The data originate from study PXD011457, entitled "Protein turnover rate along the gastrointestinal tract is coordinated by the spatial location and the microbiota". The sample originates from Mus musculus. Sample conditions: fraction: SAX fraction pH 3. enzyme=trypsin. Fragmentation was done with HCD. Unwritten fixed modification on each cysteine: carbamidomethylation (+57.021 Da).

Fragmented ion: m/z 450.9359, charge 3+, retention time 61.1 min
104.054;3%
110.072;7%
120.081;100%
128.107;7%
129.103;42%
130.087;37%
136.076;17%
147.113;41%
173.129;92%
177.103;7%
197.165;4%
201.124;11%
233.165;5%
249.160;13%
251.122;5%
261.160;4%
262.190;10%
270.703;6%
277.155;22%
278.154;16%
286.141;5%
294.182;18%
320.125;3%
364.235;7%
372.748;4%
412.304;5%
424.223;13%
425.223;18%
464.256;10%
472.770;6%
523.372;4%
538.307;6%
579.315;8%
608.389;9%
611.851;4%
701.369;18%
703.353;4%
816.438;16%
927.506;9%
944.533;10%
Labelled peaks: 120.081 is Imm-F | 129.103 is y1-H2O | 130.087 is y1-NH3 | 147.113 is y1 | 233.165 is internal IF-CO | 261.160 is internal IF | 277.155 is y2-NH3 | 286.141 is internal GDI | 294.182 is y2 | 320.125 is internal FGD | 464.256 is b9-NH3++ | 472.770 is b9++ | 579.315 is y5 | 608.389 is b6-NH3 | 611.851 is y11++ | 927.506 is b9-NH3 | 944.533 is b9
Sequence: KIRGIGFGDIFK
Match confidence: 0.90
Modifications: none; Formula: C64H103N17O15; Bonds covered: 5 of 11; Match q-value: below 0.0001; Taxon: Mus musculus; Measured neutral mass: 1349.786 Da; Order taken from the database: I2-F7, G8-D9